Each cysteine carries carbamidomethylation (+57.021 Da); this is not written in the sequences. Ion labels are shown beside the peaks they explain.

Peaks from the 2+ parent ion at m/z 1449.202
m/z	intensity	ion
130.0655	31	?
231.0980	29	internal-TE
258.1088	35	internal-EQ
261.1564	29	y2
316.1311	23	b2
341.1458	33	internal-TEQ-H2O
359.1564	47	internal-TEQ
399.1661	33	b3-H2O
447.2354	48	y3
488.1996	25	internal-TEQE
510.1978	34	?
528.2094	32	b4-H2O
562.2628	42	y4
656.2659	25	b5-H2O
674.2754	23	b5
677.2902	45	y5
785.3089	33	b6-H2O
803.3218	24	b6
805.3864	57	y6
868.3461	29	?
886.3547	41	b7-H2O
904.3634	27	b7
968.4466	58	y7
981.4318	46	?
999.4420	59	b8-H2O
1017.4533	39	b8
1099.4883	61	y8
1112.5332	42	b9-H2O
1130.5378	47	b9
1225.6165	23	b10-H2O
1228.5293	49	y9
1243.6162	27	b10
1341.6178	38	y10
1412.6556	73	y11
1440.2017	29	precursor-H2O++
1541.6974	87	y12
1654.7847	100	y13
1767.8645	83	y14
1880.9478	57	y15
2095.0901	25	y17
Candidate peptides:
  EWTEQETLLLLEALEMYKDDWNK [99%]
PTMs: none; Monoisotopic mass: 2896.3841 Da; Explained intensity: 92%; Bonds covered: 18 of 22; Observed mass: 2896.389 Da; Residues the ladder does not order: E1-W2, T3-Q5, N22-K23

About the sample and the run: The material is from Homo sapiens. The digesting enzyme was trypsin. Fragmentation mode: HCD.